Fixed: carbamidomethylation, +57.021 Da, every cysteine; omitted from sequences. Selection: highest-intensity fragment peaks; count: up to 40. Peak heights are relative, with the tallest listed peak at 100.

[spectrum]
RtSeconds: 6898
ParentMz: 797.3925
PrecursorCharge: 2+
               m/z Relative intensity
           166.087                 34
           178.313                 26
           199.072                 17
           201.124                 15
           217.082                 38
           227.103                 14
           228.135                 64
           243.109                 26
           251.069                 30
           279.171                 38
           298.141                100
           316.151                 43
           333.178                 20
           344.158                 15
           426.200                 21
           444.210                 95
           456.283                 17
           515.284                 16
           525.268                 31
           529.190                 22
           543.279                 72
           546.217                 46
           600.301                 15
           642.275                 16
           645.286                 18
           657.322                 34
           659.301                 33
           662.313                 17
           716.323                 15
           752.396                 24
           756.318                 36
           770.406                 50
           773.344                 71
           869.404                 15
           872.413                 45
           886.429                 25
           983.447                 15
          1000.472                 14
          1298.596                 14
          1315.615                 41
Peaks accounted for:
y1 +F 166.087
y2 +I 279.171
b2 +DT 217.082
b3 +V 316.151
b4 +Q 444.210
b5 +V 543.279
b6 +G 600.301
b7 +G 657.322
b8 +I 770.406
b13 1315.615
b2-H2O 199.072
b3-H2O 298.141
b4-H2O 426.200
b5-H2O 525.268
b8-H2O 752.396
b13-NH3 1298.596
a5 515.284
internal TV 201.124
internal VQ 228.135
internal NQ 243.109
internal TNQ 344.158
Rank 1: DTVQVGGISDTNQIF
Posterior probability: 99%
Competing matches: -
Modifications: none
Elemental formula: C68H108N18O26
Calculated mass: 1592.7682 Da
Precursor mass error: +1.4 ppm
Intensity explained: 62%
Bond coverage: 9 of 14
Observed mass: 1592.770 Da
Residues the ladder does not order: D1-T2, S9-Q13

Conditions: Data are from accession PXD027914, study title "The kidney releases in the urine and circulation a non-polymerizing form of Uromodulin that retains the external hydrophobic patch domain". Species: Homo sapiens. Sample details: method: Orbitrap Fusion Lumos, chymotrypsin digest, EThcD. The protease used was chymotrypsin. Precursor fragmentation: HCD.